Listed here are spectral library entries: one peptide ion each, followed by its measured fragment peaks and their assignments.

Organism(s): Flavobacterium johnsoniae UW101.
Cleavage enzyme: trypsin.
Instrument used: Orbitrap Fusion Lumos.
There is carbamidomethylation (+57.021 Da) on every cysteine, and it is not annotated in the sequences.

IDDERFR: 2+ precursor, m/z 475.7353
* 110.070: 2
* 112.086: 5 imm(R-NH3)
* 120.080: 8 imm(F)
* 129.101: 5
* 136.075: 3
* 141.065: 3
* 143.117: 4
* 147.112: 4
* 158.091: 2 y1-NH3
* 159.075: 2
* 175.118: 15 y1
* 183.112: 2
* 187.070: 3
* 201.122: 7 a2
* 207.112: 2
* 217.081: 2
* 229.117: 5 b2
* 239.647: 19
* 260.196: 2
* 265.638: 3
* 275.206: 2
* 286.650: 2
* 295.163: 11 y4-H2O²⁺
* 304.168: 100 y4²⁺
* 322.186: 10 y2
* 331.173: 2
* 344.144: 2 b3
* 353.167: 5 y5-NH3²⁺
* 360.164: 2
* 361.681: 69 y5²⁺
* 410.681: 4 y6-NH3²⁺
* 419.194: 15 y6²⁺
* 436.222: 2
* 451.228: 4
* 455.236: 2
* 461.260: 6 y3-NH3
* 466.730: 4 parent-H2O²⁺
* 467.225: 4 parent-NH3²⁺
* 478.286: 2 y3
* 547.296: 3
* 566.255: 2
* 590.301: 10 y4-NH3
* 607.327: 2 y4
* 617.300: 3
* 629.286: 6 b5
* 635.312: 3
* 662.323: 3
* 680.330: 2
* 681.279: 2
* 705.327: 18 y5-NH3
* 716.358: 3
* 722.354: 4 y5
* 730.385: 4
* 748.362: 3 a6
* 776.354: 3 b6
* 777.349: 10
* 794.364: 7
* 801.358: 2
* 802.345: 2
* 803.327: 2
* 819.369: 4 y6-H2O
* 820.354: 43 y6-NH3
* 837.379: 4 y6
* 845.412: 3
Reliability: very strong